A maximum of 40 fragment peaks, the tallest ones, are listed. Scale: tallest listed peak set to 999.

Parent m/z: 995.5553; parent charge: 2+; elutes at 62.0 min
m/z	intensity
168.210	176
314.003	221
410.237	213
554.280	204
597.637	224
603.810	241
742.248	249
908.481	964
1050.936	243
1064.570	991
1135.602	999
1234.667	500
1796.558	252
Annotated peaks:
- 1135.602: y11
- 1064.570: y10
- 908.481: y8
- 1234.667: y12
- 410.237: b5-H2O
Proposed sequence: AAAITAGSLVAGVGYASLIER, 60%
Neutral mass: 1989.096 Da

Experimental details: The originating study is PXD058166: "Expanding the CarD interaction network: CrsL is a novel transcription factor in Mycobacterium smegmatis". The sample was taken from Mycolicibacterium smegmatis. Sample conditions: material: cells; genotype: wild type (untagged); time: stationary phase (24 h); medium: Middlebrook 7H9 with 0.2% glycerol and 0.05% Tween 80; extract: anti-FLAG immunoprecipitation eluate. Proteins were cut into peptides with trypsin. Which instrument and fragmentation? Orbitrap Fusion Lumos and HCD.